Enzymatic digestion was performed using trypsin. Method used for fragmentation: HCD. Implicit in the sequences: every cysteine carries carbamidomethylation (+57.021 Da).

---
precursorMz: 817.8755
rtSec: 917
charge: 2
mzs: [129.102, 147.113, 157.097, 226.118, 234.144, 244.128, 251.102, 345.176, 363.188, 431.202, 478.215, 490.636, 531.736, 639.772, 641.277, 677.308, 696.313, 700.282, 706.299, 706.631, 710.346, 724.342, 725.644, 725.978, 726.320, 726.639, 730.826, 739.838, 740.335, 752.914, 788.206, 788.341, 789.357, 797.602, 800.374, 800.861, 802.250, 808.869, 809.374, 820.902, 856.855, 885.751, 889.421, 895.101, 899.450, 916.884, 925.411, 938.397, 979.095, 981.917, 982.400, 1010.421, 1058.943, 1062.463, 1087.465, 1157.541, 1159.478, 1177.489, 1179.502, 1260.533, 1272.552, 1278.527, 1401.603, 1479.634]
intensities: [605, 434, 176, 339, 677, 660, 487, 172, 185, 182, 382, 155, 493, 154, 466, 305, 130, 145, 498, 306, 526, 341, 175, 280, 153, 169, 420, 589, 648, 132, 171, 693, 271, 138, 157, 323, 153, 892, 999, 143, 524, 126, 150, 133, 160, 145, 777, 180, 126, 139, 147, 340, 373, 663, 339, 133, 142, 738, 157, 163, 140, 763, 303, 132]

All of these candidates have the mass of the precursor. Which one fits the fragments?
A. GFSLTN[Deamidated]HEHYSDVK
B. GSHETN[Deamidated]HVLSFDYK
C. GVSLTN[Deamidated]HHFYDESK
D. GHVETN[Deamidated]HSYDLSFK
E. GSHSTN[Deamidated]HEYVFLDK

Select C (GVSLTN[Deamidated]HHFYDESK). Matched b and y ions: 2 for A, 3 for B, 21 for C, 2 for D and 4 for E.

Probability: 0.99
Peaks accounted for: 147.113 -> y1 +K, 234.144 -> y2 +S, 363.188 -> y3 +E, 478.215 -> y4 +D, 641.277 -> y5 +Y, 788.341 -> y6 +F, 925.411 -> y7 +H, 1062.463 -> y8 +H, 531.736 -> y8²⁺, 1177.489 -> y9 +N[Deamidated], 1278.527 -> y10 +T, 639.772 -> y10²⁺, 696.313 -> y11²⁺ +L, 739.838 -> y12²⁺ +S, 789.357 -> y13²⁺ +V, 157.097 -> b2 +GV, 244.128 -> b3 +S, 710.346 -> b7, 1157.541 -> b10 +HFY, 1272.552 -> b11 +D, 1401.603 -> b12 +E, 345.176 -> y3-H2O, 1159.478 -> y9-H2O, 1260.533 -> y10-H2O, 730.826 -> y12-H2O²⁺, 226.118 -> b3-H2O, 129.102 -> a2, 808.869 -> parent-H2O²⁺, 740.335 -> y12²⁺ iso1, 809.374 -> parent-H2O²⁺ iso1